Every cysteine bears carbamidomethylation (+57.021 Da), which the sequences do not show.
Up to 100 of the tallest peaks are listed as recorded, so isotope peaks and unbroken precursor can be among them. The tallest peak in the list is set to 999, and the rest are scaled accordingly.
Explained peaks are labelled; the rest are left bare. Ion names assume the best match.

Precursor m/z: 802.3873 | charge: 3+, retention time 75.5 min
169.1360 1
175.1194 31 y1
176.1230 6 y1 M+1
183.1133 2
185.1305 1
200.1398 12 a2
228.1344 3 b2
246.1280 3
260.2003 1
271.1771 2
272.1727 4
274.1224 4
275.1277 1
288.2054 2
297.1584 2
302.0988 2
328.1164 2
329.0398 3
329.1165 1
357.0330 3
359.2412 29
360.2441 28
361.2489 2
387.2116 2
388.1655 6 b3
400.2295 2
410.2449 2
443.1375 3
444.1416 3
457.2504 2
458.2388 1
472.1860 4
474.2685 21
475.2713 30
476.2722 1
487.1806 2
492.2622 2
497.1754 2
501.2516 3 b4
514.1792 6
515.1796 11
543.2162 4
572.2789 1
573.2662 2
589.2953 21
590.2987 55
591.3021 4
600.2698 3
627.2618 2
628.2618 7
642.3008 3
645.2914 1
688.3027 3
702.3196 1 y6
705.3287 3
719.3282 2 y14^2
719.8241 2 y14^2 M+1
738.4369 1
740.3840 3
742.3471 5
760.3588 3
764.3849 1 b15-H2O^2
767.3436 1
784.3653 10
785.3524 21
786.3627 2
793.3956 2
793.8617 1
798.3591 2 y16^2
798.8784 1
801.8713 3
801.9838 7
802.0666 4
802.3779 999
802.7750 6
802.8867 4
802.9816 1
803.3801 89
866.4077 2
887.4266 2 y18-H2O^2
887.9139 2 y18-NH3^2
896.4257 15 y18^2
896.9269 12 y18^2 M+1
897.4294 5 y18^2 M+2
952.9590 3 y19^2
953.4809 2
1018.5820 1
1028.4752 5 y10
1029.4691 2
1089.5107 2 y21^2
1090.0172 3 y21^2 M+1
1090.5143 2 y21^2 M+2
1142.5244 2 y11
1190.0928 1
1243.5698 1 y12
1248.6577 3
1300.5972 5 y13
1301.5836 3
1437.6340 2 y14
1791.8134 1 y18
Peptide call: NICLIPVSAHGTNPASAHMAGMR - 90%
Modifications: only the fixed ones; Chemical formula: C100H165N33O30S3; Calculated monoisotopic mass: 2404.1562 Da; Precursor mass error: -6.7 ppm; Explained intensity: 8%; Cleavages seen: 12 of 22; Organism: Bombyx mori

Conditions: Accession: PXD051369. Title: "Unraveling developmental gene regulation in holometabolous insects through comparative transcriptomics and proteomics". The material is from Bombyx mori. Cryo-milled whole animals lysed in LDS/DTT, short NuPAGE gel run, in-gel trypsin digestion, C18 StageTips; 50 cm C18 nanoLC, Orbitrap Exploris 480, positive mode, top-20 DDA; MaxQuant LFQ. Recorded for this sample: material: whole animal; time: pupa, day 3 post-pupation; stage: pupa. Digestion of the proteins employed trypsin. The spectra come from Orbitrap Exploris 480, and fragmentation was by HCD.